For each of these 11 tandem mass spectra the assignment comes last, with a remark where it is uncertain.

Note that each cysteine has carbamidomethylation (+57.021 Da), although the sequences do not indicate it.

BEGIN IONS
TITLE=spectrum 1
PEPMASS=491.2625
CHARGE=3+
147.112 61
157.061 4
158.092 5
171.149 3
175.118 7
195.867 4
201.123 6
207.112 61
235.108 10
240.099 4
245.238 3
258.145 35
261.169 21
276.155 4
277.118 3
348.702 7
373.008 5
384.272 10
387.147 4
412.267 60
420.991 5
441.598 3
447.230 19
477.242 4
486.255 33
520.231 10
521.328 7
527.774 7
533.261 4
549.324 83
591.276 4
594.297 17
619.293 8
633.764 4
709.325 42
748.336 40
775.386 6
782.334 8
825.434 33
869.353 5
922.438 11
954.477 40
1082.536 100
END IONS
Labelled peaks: y1 at 147.112, y2 at 276.155, y6 at 775.386, b4 at 412.267, b5 at 549.324, b6++ at 348.702, b7 at 825.434, b8 at 954.477, b9 at 1082.536, y2-H2O at 258.145, b9-NH3++ at 533.261, a4 at 384.272, a5 at 521.328, internal-FE at 277.118
Candidate peptides:
1. RIAAHFEEQIEK picked at isotope +1, secure, 99%
Elemental formula: C65H103N19O20
Calculated mass: 1469.7627 Da
Bond coverage: 8 of 11
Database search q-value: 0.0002
Source protein: Activator of basal transcription 1 (CELE_F57B10.8, O44734)

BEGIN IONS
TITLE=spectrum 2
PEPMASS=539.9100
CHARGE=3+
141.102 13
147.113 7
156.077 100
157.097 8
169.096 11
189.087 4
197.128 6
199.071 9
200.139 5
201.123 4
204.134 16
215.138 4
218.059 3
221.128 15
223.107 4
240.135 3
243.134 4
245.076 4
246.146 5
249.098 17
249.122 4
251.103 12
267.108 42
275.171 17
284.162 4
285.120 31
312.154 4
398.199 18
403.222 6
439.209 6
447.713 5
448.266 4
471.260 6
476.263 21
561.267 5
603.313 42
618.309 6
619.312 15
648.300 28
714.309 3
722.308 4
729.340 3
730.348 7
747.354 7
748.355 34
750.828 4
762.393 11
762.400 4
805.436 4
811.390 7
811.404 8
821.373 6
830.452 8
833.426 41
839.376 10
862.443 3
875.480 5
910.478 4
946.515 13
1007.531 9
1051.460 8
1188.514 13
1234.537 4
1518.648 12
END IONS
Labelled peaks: y1 at 156.077, y2 at 285.120, y3 at 398.199, y4 at 561.267, y5 at 648.300, y9 at 1051.460, y10 at 1188.514, y13 at 1518.648, b2 at 157.097, b8 at 839.376, y2-H2O at 267.108, y12-H2O++ at 722.308, y13-H2O++ at 750.828, b8-H2O at 821.373, a8 at 811.390
Candidate peptides:
1. VGCLHGNTMSYIQ[+0.9840]H, secure, 99%
Elemental formula: C68H104N20O22S2
Calculated mass: 1616.7075 Da
Error: +0.4 ppm
Bond coverage: 10 of 13
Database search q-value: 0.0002
Source protein: Candidate secreted effector protein (y62h9a.3, Q9XWT5)

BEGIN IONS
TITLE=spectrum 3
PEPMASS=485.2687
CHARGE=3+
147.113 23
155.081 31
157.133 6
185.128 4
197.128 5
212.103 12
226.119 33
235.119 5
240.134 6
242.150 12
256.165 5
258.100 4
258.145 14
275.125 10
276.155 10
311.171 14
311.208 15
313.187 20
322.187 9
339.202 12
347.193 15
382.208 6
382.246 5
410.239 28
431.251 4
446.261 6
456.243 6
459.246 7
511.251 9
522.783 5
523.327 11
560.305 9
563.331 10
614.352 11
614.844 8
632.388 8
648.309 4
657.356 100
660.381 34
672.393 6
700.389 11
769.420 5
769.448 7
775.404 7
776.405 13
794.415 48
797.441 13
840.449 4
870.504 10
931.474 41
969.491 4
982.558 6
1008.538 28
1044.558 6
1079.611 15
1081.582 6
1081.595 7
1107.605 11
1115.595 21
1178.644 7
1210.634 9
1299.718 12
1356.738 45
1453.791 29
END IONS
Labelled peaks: y1 at 147.113, y2 at 276.155, y3 at 347.193, y4 at 446.261, y6 at 614.352, b9 at 840.449, b11 at 1008.538, b12 at 1107.605, b13 at 1178.644, y2-H2O at 258.145, a12 at 1079.611, p at 1453.791
Candidate peptides:
1. LGIPGTTEAAPVAEK, uncertain, 40%

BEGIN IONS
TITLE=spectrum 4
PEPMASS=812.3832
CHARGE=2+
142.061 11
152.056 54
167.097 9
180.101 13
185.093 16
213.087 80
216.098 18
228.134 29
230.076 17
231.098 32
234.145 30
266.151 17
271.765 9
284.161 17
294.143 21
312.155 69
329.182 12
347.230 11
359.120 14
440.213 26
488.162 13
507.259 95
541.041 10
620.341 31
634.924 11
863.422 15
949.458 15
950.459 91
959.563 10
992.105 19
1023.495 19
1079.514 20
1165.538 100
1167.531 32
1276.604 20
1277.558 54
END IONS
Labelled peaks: y2 at 234.145, y3 at 347.230, y4 at 507.259, y5 at 620.341, y7 at 863.422, y8 at 950.459, y9 at 1079.514, b2 at 231.098, y11-H2O at 1276.604, y11-NH3 at 1277.558, b2-H2O at 213.087, b3-H2O at 312.155, b4-H2O at 440.213, internal-QS at 216.098, internal-VQ at 228.134, internal-TVQ at 329.182
Candidate peptides:
1. ETVQSESN[+0.9840]QICLSK, favoured, 70%
2. ETVQSESNQ[+0.9840]ICLSK, outside chance, 25%
The site of the modification is ambiguous.
Source protein: Elongation factor 2 (eef-2, P29691)

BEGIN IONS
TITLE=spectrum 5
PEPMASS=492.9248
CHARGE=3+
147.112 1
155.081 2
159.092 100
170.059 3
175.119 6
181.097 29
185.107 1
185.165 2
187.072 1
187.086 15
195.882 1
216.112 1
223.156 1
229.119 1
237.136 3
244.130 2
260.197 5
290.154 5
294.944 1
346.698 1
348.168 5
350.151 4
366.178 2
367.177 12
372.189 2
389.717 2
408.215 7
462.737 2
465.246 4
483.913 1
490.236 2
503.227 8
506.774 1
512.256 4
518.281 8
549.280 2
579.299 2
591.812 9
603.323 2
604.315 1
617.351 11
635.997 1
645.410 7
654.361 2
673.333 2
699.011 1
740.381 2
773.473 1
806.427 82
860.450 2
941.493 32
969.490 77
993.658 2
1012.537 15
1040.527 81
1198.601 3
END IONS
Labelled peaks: y1 at 147.112, y2 at 260.197, y4 at 518.281, y5 at 617.351, y7 at 860.450, b2 at 244.130, b3 at 372.189, b4 at 503.227, b6 at 673.333, imm(W) at 159.092
Candidate peptides:
1. KDQMIGWVEELK picked at isotope +1, probable, 95%
Elemental formula: C66H106N16O20S
Calculated mass: 1474.7490 Da
Bond coverage: 9 of 11
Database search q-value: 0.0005
Source protein: Dynein heavy chain, cytoplasmic (dhc-1, Q19020)

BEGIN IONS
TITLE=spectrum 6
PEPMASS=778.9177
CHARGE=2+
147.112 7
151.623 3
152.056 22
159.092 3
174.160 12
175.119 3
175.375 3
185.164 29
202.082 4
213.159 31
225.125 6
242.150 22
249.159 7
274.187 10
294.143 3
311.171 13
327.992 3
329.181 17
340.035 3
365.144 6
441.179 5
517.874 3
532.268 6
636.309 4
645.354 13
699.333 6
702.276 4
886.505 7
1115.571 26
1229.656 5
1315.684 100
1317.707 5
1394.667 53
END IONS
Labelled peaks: y1 at 175.119, y2 at 274.187, y4 at 532.268, y5 at 645.354, y7 at 886.505, y9 at 1115.571, y11 at 1315.684, b2 at 242.150, b3 at 329.181, b2-NH3 at 225.125, b3-H2O at 311.171
Candidate peptides:
1. IQSLNDQLIQ[+0.9840]EVR, probable, 95%
Elemental formula: C66H113N19O24
Calculated mass: 1555.8206 Da
Error: +0.2 ppm
Bond coverage: 8 of 12
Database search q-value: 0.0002
Source protein: AMPK1_CBM domain-containing protein (CELE_F46H5.7, H2L049)

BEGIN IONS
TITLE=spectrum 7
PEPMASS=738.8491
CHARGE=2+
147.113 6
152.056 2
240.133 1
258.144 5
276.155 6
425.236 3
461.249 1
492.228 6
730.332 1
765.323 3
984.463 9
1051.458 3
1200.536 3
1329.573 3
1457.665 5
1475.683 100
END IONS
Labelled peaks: y1 at 147.113, y2 at 276.155, y4 at 492.228, b9 at 984.463, b11 at 1200.536, b12 at 1329.573, a3 at 258.144, p at 1475.683
Candidate peptides:
1. VADDQVNLETDEK picked at isotope +1, probable, 85%
Elemental formula: C60H98N16O27
Calculated mass: 1474.6787 Da
Bond coverage: 3 of 12
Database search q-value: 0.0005
Source protein: CRAL-TRIO domain-containing protein (unc-73, O61528)

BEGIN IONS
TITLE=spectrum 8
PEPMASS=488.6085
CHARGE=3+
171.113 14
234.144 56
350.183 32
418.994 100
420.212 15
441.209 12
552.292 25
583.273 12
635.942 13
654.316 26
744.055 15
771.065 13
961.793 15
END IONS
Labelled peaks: y2 at 234.144, y4 at 420.212, y5 at 583.273, y6 at 654.316
Candidate peptides:
1. VGSILGLGLAYAN[+0.9840]SK, probable, 90%
Elemental formula: C66H110N16O21
Calculated mass: 1462.8031 Da
Error: +0.4 ppm
Bond coverage: 4 of 14
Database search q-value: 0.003
Source protein: 26S proteasome non-ATPase regulatory subunit 2 (rpn-1, Q9GZH5)

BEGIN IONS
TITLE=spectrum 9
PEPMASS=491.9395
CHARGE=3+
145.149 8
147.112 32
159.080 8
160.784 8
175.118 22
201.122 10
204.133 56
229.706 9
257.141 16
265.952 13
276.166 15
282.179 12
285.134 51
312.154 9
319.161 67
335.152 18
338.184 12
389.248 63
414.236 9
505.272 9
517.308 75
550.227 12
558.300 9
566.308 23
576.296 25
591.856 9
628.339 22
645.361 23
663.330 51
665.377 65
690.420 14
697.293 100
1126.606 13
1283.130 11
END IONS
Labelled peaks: y1 at 175.118, y2 at 276.166, y3 at 389.248, y4 at 517.308, y5 at 645.361, b2 at 285.134, b5 at 566.308, b6 at 665.377, y5-NH3 at 628.339, a2 at 257.141, internal-PLA at 282.179
Candidate peptides:
1. FHPLAVYQQITR picked at isotope +1, secure, 99%
Elemental formula: C69H105N19O17
Calculated mass: 1471.7936 Da
Bond coverage: 8 of 11
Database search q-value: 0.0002
Source protein: Putative ATP-dependent RNA helicase ZK686.2 (ZK686.2, P34668)

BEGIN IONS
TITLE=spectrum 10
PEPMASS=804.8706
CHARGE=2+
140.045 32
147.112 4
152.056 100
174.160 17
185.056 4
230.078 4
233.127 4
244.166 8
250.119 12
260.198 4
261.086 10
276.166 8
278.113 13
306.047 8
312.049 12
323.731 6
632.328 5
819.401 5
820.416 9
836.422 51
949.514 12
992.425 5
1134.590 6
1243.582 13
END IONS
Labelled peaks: y2 at 276.166, y5 at 632.328, y7 at 836.422, y8 at 949.514, y10 at 1134.590, b2 at 230.078, y7-NH3 at 819.401
Candidate peptides:
1. DNDEGQIGFLNETR picked at isotope +1, probable, 90%
Elemental formula: C66H102N20O27
Calculated mass: 1606.7223 Da
Bond coverage: 6 of 13
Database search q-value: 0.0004
Source protein: Helicase ATP-binding domain-containing protein (CELE_Y106G6D.5, A0A0K2WNK1)

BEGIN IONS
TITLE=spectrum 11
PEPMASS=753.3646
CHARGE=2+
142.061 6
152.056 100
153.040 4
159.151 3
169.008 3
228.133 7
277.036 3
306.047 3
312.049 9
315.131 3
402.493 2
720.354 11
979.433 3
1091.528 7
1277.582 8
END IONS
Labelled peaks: y6 at 720.354, y9 at 1091.528, y11 at 1277.582, b2 at 228.133
Candidate peptides:
1. VQGEIEEPEFAEK picked at isotope +1, favoured, 80%

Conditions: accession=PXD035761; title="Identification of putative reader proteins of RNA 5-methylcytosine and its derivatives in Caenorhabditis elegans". Sample origin: Caenorhabditis elegans. Whole-worm lysate pulldown with biotinylated modified RNA baits; TCEP reduction, iodoacetamide alkylation, Lys-C/trypsin digestion, C18 desalting; nano RP-LC (50 cm EASY-Spray C18, 4 h gradient) on Q Exactive, DDA top-15 HCD; MaxQuant, iBAQ. Digestion protease: trypsin. The data come from Q Exactive. The software merged each recognised isotope cluster into one peak at charge 1.